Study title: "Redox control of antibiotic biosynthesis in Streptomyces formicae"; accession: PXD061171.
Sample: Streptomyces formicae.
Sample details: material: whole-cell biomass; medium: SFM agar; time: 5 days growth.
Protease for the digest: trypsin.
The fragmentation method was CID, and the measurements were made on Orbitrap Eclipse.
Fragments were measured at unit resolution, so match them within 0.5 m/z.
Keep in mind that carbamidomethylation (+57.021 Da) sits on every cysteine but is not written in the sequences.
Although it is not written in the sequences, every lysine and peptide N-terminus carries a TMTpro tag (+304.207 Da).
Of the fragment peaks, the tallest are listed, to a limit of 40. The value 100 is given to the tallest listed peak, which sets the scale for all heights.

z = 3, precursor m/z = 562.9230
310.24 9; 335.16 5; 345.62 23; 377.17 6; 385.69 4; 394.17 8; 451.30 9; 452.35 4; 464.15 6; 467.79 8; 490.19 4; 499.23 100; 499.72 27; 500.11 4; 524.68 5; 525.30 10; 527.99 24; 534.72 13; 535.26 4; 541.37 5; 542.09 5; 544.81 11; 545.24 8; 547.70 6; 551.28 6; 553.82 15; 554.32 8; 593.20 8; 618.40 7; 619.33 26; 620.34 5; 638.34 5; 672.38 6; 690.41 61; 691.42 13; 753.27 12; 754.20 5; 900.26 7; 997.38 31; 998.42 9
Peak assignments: 310.24 [b3^2+] | 335.16 [y2] | 377.17 [y5^2+] | 394.17 [b5^2+] | 464.15 [y3] | 467.79 [b6^2+] | 490.19 [y7-H2O^2+] | 499.23 [y7^2+] | 534.72 [y8^2+] | 547.70 [b7^2+] | 593.20 [y4] | 618.40 [y10-H2O^2+] | 619.33 [b3] | 620.34 [b3 13C] | 672.38 [b4-H2O] | 690.41 [b4] | 691.42 [b4 13C] | 753.27 [y5] | 754.20 [y5 13C] | 900.26 [y6] | 997.38 [y7] | 998.42 [y7 13C]
Best hit: EANAPFCEECR
Chance of being right: 99%
Chemical formula: C63[13C]7H108N18[15N]2O24S2
Mass error: +0.6 ppm
Share of listed intensity explained: 67%
Bonds covered: 7 of 10
Organism: Streptomyces formicae
Measured neutral mass: 1685.747 Da
Stretches of unproven order: E1-N3, C10-R11